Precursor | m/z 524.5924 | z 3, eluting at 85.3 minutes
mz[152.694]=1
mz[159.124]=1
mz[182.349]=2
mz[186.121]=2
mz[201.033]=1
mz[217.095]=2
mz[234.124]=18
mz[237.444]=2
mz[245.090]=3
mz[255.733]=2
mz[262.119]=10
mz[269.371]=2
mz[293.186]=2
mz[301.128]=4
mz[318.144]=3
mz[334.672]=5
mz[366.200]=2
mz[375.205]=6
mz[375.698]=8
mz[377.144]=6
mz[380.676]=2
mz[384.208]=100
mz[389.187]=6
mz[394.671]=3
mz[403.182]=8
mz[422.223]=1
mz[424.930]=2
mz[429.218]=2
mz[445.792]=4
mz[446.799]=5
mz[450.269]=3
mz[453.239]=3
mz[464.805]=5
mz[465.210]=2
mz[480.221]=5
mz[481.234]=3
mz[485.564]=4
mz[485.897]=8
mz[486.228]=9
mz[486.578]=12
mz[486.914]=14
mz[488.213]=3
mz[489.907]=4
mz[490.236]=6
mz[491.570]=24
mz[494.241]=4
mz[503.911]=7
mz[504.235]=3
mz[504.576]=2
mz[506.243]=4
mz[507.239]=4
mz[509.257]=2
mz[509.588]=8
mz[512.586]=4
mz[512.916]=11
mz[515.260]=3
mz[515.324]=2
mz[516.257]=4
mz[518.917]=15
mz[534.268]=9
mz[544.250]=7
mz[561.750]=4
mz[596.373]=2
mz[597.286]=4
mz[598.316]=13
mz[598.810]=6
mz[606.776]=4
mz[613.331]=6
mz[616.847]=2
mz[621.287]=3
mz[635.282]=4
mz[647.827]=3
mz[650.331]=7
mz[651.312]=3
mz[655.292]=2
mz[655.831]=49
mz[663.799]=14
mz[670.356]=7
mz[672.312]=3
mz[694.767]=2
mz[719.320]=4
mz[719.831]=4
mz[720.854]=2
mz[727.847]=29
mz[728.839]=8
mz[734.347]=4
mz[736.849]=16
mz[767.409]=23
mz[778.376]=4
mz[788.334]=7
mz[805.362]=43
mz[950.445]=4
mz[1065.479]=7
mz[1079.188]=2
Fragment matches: 450.269 y4, 613.331 y5 +Y, 670.356 y6 +G, 767.409 y7 +P, 384.208 y7²⁺, 534.268 y9²⁺ +YH, 598.316 y10²⁺ +K, 655.831 y11²⁺ +D, 486.578 y12³⁺ +F, 262.119 b2 +NF, 377.144 b3 +D, 805.362 b6 +KYH, 403.182 b6²⁺, 480.221 b8²⁺ +PG, 561.750 b9²⁺ +Y, 635.282 b10²⁺ +F, 663.799 b11²⁺ +G, 727.847 b12²⁺ +K, 375.698 y7-NH3²⁺, 720.854 y12-NH3²⁺, 245.090 b2-NH3, 488.213 b4-NH3, 788.334 b6-NH3, 394.671 b6-NH3²⁺, 655.292 b11-NH3²⁺, 234.124 a2, 518.917 precursor-NH3³⁺, 301.128 internal-YH, 318.144 internal-PGY, 465.210 internal-PGYF, 544.250 internal-DKYH, 650.331 internal-PGYFGK, 486.914 y12³⁺ iso1
Best hit: NFDKYHPGYFGKV
Certainty: 99%
Theoretical neutral mass: 1570.7569 Da
Precursor mass error: -0.9 ppm
Share of listed intensity explained: 64%
Cleavages seen: 11 of 12
Protein: Large ribosomal subunit protein uL15 (RPL27A, P46776)
Position in protein: 44-56
Neutral mass: 1570.755 Da
Stretches of unproven order: Y5-H6

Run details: Species: Homo sapiens. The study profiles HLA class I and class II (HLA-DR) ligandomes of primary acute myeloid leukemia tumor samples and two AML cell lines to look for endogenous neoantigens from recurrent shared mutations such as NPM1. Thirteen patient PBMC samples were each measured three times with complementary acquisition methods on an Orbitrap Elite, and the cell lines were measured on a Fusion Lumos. Take into account that no protease digestion was applied to these peptides. The spectra were recorded with CID fragmentation.